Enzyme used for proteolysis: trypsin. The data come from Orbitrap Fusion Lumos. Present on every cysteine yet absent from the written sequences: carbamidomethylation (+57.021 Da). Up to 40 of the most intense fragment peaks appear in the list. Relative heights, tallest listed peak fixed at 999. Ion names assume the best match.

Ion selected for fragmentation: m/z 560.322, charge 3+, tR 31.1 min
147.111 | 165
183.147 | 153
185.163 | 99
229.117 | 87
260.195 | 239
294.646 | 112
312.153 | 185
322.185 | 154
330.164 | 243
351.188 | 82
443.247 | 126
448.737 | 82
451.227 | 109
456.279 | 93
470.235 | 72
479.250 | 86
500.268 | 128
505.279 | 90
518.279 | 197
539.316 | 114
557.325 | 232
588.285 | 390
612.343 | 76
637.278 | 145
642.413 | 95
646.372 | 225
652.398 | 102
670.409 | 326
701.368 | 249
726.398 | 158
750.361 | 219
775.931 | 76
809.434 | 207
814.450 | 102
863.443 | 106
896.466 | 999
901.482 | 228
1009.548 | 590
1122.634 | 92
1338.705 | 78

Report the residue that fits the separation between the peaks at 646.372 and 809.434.
The difference is 163.062, which corresponds to tyrosine (Y), residue mass 163.063.

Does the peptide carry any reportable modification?
No, there is none to report.

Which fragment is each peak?
  147.111 y1
  260.195 y2
  518.279 y4
  646.372 y5
  809.434 y6
  896.466 y7
  448.737 y7++
  1009.548 y8
  505.279 y8++
  1122.634 y9
  612.343 y10++
  1338.705 y11
  726.398 y12++
  775.931 y13++
  456.279 b4
  557.325 b5
  670.409 b6
  500.268 y4-H2O
  539.316 b5-H2O
  652.398 b6-H2O
  642.413 a6
  229.117 internal LD
  312.153 internal LDT-H2O
  330.164 internal LDT
  443.247 internal LDTI

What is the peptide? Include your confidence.
KVLDTIISYKEELK
P(correct): 99%

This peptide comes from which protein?
N5-carboxyaminoimidazole ribonucleotide mutase (purE, A5FMW3), residues 136 to 149.